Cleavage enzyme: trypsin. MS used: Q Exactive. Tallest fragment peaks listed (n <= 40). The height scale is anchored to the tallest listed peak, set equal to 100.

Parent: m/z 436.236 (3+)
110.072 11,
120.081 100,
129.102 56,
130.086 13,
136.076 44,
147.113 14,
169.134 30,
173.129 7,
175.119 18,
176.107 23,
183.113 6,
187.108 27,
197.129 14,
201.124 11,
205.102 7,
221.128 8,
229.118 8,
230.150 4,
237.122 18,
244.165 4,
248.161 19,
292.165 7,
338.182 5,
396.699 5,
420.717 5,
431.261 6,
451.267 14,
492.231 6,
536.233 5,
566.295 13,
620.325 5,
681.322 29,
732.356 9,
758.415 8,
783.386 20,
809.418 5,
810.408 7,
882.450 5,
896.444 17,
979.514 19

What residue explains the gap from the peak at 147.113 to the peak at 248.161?
A residue mass of 101.048, that of threonine (T), matches the observed gap of 101.048.

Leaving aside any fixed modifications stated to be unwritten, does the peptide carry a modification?
The answer is no.

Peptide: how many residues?
Its length is 11 residues.

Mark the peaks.
mz,ion
147.113,y1
248.161,y2
492.231,y4
620.325,y5
783.386,y6
882.450,y7
979.514,y8
229.118,b2
129.102,y1-H2O
130.086,y1-NH3
230.150,y2-H2O
201.124,a2
536.233,internal YKED
732.356,internal PVYKED
136.076,imm. Y

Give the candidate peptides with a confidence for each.
IDVPVYKEDTK [99%]

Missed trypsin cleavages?
1 altogether: after K7.